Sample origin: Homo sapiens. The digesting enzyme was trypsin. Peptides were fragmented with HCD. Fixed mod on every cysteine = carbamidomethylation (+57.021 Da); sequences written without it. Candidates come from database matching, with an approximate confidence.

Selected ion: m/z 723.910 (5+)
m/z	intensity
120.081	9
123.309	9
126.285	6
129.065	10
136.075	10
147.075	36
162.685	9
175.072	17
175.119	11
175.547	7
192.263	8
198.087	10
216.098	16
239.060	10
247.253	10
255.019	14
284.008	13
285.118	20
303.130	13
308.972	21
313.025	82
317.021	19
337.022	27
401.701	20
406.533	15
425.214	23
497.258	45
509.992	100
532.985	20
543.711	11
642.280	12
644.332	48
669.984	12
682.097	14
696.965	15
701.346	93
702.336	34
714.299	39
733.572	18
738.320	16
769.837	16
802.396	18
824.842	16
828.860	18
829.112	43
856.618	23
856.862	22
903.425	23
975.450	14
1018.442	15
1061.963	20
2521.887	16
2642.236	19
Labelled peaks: 120.08 [imm. F], 136.08 [imm. Y], 147.08 [a2], 175.07 [b2], 175.12 [y1], 285.12 [b3-H2O], 303.13 [b3], 401.70 [y7++], 497.26 [y4], 644.33 [y5], 701.35 [y6], 802.40 [y7], 1018.44 [y20++], 1061.96 [y21++]
Top hit: SSQSNYGQHGSGSSQSSGYGQHGSSSGQTTGFGQHR via the M+1 peak (85%) / none of these (15%)
Modifications: none
Share of listed intensity explained: 32%
Bond coverage: 9 of 35
From protein: Filaggrin-2 (FLG2, Q5D862)
Protein's organism: Homo sapiens
Neutral mass: 3614.514 Da (M+1 peak)
Residues whose order the peaks leave open: S4-Q15, S17-T29, G33-H35